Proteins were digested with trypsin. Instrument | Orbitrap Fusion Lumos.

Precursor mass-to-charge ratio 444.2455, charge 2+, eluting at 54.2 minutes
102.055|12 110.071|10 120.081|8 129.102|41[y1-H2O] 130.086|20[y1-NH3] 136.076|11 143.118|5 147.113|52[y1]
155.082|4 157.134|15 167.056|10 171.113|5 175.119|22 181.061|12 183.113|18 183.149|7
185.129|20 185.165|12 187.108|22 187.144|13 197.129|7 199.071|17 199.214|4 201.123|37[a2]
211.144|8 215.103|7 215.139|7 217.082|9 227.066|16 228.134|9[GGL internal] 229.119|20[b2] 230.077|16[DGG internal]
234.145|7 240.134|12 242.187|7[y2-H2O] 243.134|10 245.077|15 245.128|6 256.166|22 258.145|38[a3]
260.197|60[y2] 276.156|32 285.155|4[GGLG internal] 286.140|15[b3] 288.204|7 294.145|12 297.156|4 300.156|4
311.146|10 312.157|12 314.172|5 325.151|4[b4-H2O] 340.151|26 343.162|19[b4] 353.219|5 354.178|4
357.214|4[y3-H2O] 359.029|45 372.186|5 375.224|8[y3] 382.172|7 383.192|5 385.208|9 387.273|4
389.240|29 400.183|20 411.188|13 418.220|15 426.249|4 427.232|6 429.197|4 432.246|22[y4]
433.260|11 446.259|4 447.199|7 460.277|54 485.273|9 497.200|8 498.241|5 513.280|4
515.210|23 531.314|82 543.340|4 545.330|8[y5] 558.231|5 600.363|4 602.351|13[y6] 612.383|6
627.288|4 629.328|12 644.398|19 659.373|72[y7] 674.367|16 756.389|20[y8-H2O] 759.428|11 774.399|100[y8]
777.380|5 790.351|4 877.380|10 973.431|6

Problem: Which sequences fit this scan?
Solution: IDGGLGDIK (confidence 99%)
Likely also present: EDLAALEK [z=2] - b2 at 245.077 | y2 at 276.156 | y3 at 389.240 | b4 at 429.197 | y4 at 460.277 | y5 at 531.314 | y6 at 644.398 | y7 at 759.428